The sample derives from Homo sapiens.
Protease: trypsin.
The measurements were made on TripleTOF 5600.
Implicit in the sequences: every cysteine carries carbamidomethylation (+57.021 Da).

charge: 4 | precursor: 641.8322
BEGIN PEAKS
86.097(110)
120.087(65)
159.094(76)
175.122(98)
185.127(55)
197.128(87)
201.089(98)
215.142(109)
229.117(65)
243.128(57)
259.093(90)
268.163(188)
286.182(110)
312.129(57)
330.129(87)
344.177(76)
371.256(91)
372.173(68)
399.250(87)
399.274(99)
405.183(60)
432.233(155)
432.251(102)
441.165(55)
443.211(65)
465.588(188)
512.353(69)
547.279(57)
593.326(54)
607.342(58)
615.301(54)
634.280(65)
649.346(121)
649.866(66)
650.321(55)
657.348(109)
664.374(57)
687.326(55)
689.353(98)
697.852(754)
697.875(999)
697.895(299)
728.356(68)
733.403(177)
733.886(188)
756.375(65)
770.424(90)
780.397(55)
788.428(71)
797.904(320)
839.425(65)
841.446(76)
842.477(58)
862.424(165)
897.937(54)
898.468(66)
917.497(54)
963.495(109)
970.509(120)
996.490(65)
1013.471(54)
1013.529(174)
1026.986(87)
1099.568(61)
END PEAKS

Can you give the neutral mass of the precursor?
By the relation M = (m/z − 1.00728) × 4, M is 2563.300 Da.

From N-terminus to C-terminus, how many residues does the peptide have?
It has 23 residues.

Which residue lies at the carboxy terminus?
That is arginine (R).

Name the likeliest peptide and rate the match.
LTAIIEEAEEAPGARPQLQDAWR (0.99)

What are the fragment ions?
697.88	y12++
797.90	y14++
268.16	b3-H2O
465.59	y12+++
733.40	y13++
1013.53	y8
862.42	y15++
432.23	y3
649.35	y11++
970.51	b9
86.10	imm(L/I)
286.18	b3
215.14	b2
175.12	y1
201.09	internal-EA
689.35	y12-NH3++
770.42	b7
259.09	internal-EE
1026.99	y18++
197.13	b2-H2O
330.13	internal-EEA
159.09	imm(W)
344.18	y2-NH3
512.35	b5
898.47	y7-H2O
996.49	y8-NH3
1099.57	b10
897.94	y16++

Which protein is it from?
Epiplakin (EPPK1, P58107), residues 2571 to 2593.